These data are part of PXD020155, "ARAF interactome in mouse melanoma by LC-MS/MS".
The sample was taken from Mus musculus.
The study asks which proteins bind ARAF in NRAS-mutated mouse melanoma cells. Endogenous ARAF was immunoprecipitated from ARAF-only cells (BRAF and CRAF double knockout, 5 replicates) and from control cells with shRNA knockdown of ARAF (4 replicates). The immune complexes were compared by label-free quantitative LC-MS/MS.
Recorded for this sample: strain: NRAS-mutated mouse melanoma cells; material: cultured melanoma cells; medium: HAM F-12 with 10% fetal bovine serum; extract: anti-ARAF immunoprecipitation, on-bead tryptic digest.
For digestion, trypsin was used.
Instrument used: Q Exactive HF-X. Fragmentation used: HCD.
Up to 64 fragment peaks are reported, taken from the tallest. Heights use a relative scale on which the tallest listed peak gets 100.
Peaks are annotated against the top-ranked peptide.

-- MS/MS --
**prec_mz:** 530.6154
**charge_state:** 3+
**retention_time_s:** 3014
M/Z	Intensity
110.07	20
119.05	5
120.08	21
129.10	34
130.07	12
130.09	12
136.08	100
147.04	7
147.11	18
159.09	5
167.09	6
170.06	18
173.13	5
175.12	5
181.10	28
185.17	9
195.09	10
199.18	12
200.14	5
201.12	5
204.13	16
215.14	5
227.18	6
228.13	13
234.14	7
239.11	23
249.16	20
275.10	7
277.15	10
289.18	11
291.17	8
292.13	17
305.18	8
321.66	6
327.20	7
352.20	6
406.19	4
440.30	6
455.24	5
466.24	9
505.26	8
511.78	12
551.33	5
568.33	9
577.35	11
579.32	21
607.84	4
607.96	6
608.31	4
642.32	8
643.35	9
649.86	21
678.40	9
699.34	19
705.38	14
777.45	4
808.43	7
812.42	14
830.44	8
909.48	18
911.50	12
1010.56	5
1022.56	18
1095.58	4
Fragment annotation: {"147.11": "y1", "204.13": "y2", "167.09": "y3^2+", "808.43": "y7", "909.48": "y8", "455.24": "y8^2+", "1022.56": "y9", "511.78": "y9^2+", "568.33": "y10^2+", "649.86": "y11^2+", "292.13": "b2", "129.10": "y1-H2O", "130.09": "y1-NH3", "705.38": "y12-NH3^2+", "275.10": "b2-NH3", "136.08": "Imm-Y"}
Likeliest peptide: YQYLLTGRVYEGK [0.99]
Mods: none; Formula: C74H112N18O21; Precursor error: -0.4 ppm; Matched intensity: 40%; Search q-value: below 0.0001; Protein: Metalloproteinase inhibitor 3 (Timp3, P39876); Location: 100-112; Taxon: Mus musculus; Measured neutral mass: 1588.824 Da